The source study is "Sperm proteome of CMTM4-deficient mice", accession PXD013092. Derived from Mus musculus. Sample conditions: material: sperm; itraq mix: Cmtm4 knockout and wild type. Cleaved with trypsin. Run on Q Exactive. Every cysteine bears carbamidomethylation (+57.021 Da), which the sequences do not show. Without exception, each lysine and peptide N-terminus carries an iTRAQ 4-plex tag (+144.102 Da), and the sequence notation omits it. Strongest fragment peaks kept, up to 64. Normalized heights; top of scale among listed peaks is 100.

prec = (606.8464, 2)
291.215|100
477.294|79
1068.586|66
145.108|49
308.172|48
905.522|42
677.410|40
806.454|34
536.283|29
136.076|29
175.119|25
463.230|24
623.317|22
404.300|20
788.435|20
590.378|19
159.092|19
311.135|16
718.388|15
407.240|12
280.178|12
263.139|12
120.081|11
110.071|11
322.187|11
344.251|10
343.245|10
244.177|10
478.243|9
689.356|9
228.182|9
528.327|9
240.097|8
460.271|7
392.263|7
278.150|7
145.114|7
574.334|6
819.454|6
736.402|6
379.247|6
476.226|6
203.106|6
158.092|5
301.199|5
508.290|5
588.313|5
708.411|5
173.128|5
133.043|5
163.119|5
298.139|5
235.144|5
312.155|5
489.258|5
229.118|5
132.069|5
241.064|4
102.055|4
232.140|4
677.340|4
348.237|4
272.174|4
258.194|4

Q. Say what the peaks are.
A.
- 102.055: imm(E)
- 136.076: imm(Y)
- 145.108: whole tag
- 159.092: imm(W)
- 229.118: internal VE
- 280.178: a1
- 291.215: y1
- 308.172: b1
- 379.247: a2
- 407.240: b2
- 460.271: y2-17
- 477.294: y2
- 508.290: a3
- 536.283: b3
- 590.378: y3
- 623.317: b4
- 677.410: y4
- 718.388: b5-18
- 736.402: b5
- 788.435: y5-18
- 806.454: y5
- 905.522: y6

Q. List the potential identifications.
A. YVESLWK
Assignment confidence: secure
Not ruled out: nothing close

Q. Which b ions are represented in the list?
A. b1, b2, b3, b4 and b5.